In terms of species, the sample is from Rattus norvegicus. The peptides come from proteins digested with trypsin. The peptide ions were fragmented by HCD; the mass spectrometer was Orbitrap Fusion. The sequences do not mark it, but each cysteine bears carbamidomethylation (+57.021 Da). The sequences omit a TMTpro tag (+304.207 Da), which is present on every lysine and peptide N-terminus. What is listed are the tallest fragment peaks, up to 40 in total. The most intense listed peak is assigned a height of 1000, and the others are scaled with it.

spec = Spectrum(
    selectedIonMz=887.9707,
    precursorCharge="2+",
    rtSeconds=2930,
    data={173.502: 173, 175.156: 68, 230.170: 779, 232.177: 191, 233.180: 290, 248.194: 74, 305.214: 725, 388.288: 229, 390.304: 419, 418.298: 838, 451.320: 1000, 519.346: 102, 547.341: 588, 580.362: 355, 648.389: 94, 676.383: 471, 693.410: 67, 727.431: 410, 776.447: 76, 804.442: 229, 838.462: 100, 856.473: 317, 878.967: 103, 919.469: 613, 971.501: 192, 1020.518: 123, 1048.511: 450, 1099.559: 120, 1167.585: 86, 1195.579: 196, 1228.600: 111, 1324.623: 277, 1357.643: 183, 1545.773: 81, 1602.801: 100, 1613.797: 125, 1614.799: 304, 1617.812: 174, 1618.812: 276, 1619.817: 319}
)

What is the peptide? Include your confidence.
LEEQDEFEK, probability 99%

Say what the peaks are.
[(451.320, "y1"), (580.362, "y2"), (727.431, "y3"), (856.473, "y4"), (971.501, "y5"), (1099.559, "y6"), (1228.600, "y7"), (1357.643, "y8"), (418.298, "b1"), (547.341, "b2"), (676.383, "b3"), (804.442, "b4"), (919.469, "b5"), (1048.511, "b6"), (1195.579, "b7"), (1324.623, "b8"), (838.462, "y4-H2O"), (390.304, "a1"), (519.346, "a2"), (648.389, "a3"), (776.447, "a4"), (1020.518, "a6"), (1167.585, "a7"), (878.967, "precursor-H2O++"), (305.214, "intact tag")]

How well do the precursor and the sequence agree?
The expected m/z is 887.9714, making the error -0.8 ppm.